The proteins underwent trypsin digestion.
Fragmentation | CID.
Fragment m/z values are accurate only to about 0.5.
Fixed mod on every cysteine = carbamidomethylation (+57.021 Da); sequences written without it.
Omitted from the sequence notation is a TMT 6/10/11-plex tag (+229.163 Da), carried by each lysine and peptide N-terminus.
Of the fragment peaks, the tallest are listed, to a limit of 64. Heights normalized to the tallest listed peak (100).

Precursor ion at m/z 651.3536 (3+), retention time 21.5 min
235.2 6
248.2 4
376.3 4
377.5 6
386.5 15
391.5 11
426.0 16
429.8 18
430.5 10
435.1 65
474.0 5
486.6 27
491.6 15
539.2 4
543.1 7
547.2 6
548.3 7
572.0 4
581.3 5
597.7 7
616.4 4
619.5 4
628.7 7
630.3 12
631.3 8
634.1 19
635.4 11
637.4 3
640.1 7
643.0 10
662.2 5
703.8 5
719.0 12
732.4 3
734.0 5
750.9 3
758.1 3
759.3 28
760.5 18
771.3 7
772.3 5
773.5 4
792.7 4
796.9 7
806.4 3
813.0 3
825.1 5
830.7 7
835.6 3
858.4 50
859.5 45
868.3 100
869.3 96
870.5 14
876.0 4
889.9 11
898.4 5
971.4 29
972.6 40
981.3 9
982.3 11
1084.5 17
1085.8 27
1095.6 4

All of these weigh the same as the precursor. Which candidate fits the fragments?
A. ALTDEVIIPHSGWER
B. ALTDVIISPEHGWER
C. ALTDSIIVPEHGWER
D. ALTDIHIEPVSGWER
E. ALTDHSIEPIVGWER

Result: A, ALTDEVIIPHSGWER. Matches among the b and y ions: 21 for A, 9 for B, 10 for C, 10 for D and 10 for E.

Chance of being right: 99%
Annotated peaks:
mz,ion
868.3,y(7)
435.1,y(7)++
858.4,b(6)
971.4,b(7)
759.3,b(5)
486.6,b(7)++
634.1,y(5)
429.8,b(6)++
1084.5,b(8)
491.6,y(8)++
630.3,b(4)
889.9,b(14)++
981.3,y(8)
771.3,y(6)
547.2,y(4)
825.1,b(13)++